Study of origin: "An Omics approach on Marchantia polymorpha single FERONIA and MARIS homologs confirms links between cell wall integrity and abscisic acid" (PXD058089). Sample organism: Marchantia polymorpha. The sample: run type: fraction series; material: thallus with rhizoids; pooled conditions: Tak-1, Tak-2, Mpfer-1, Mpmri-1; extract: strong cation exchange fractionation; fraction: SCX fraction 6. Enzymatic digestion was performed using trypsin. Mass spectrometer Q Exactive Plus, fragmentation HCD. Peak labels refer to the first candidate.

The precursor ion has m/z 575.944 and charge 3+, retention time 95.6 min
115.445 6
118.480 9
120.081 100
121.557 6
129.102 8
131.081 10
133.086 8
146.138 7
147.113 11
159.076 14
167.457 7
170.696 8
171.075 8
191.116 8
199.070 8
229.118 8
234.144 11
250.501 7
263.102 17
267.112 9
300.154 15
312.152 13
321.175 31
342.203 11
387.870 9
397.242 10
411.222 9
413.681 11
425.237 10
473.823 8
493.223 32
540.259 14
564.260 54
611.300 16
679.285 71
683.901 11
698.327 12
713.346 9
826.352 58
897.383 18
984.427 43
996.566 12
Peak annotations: y1 (147.113) | y2 (234.144) | y3 (321.175) | y5 (493.223) | y6 (564.260) | y7 (679.285) | y8 (826.352) | y8^2+ (413.681) | y9 (897.383) | y10 (984.427) | y1-H2O (129.102) | b2-H2O (199.070) | b3-H2O (312.152) | b4-H2O (425.237) | b5-H2O (540.259) | b6-H2O (611.300) | int. SA-CO (131.081) | int. SA (159.076) | int. LD (229.118) | int. FD (263.102) | int. LDA (300.154) | int. LLD (342.203) | F immonium (120.081)
Hits:
1) ESLLDALSAFDAGDSSK - 99%
Molecular formula: C73H116N18O30 | Monoisotopic mass: 1724.8105 Da | Matched intensity: 78%